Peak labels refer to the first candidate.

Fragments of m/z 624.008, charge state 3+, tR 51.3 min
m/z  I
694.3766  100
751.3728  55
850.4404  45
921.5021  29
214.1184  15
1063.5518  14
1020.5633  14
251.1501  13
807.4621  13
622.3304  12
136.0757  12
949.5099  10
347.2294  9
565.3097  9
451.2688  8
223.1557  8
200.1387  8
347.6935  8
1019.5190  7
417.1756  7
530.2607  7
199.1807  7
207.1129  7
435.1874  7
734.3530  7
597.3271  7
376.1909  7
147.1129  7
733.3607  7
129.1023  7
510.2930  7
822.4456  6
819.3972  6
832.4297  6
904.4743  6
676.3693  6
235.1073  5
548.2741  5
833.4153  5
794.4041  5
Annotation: 147.1129 y1, 347.2294 y3, 510.2930 y4, 597.3271 y5, 694.3766 y6, 347.6935 y6++, 807.4621 y7, 921.5021 y8, 1020.5633 y9, 251.1501 b2, 451.2688 b4, 565.3097 b5, 622.3304 b6, 751.3728 b7, 376.1909 b7++, 850.4404 b8, 949.5099 b9, 1063.5518 b10, 129.1023 y1-H2O, 676.3693 y6-H2O, 904.4743 y8-NH3, 733.3607 b7-H2O, 734.3530 b7-NH3, 832.4297 b8-H2O, 833.4153 b8-NH3, 223.1557 a2, 822.4456 a8, 214.1184 internal VN, 435.1874 internal PSYS, 548.2741 internal PSYSL, 136.0757 immonium Y
First choice: HITVNGEVVNIPSYSLK [99%]
PTMs: none
Elemental formula: C84H136N22O26
Calculated mass: 1868.9996 Da
Explained intensity: 88%
Observed mass: 1869.002 Da

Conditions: Organism(s): Maribacter sp. MAR_2009_72. The study asks how particle-associated Maribacter strains degrade laminarin without a canonical polysaccharide utilization locus. Maribacter sp. MAR_2009_72 was grown on limiting casamino acids alone or with added laminarin, glucose or galactose, in triplicate cultures, and whole-cell proteomes were compared. Experimental condition: strain: MAR_2009_72 (DSM 29384); material: cells; medium: HaHa_100V with 0.3 g/L casamino acids; treatment: galactose; dose: 2 g/L; time: harvest at OD600 0.25. Proteins were digested with trypsin. The fragmentation method was HCD, and the measurements were made on Q Exactive HF.